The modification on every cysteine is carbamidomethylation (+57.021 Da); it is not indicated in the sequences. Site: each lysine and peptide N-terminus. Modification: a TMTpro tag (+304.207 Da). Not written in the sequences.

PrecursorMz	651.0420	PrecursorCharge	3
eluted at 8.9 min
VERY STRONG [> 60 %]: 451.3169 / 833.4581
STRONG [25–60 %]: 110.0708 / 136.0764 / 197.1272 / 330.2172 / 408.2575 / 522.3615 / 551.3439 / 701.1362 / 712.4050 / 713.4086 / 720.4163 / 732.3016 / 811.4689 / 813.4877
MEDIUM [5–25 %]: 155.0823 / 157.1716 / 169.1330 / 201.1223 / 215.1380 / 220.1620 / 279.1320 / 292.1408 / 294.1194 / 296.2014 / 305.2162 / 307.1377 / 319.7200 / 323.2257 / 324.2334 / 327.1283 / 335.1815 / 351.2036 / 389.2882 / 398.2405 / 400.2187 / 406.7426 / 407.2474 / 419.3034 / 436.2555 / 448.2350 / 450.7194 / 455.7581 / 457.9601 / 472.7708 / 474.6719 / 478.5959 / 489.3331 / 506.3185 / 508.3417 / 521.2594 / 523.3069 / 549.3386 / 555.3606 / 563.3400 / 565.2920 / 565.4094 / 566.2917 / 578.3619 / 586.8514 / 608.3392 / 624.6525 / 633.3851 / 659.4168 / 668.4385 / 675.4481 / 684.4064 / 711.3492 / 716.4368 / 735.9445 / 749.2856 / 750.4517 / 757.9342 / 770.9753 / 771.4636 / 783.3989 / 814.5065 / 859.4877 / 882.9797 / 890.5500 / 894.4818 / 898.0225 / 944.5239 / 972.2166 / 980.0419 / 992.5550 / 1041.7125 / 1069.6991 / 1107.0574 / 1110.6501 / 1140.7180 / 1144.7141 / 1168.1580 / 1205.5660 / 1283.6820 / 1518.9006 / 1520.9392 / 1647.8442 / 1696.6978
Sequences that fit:
1. MLYVPVMPGHAK 99%
Modifications: only the fixed ones | Monoisotopic mass: 1950.1080 Da | Intensity explained: 29% | Species: Homo sapiens | Observed mass: 1950.104 Da | Order not shown by the fragments: P5-V6
Labelled peaks:
451.32 → y1
522.36 → y2
659.42 → y3
330.22 → y3++
716.44 → y4
813.49 → y5
407.25 → y5++
944.52 → y6
472.77 → y6++
436.26 → b1
549.34 → b2
712.41 → b3
811.47 → b4
408.26 → a1
684.41 → a3
292.14 → internal PGH
110.07 → Imm-H
136.08 → Imm-Y
305.22 → whole tag

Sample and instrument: Organism(s): Homo sapiens. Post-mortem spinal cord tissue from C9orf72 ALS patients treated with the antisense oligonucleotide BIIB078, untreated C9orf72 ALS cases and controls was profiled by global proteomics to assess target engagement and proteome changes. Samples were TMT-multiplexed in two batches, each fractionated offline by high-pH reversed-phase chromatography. The digestion used trypsin. Spectra from Orbitrap Astral, fragmentation method HCD.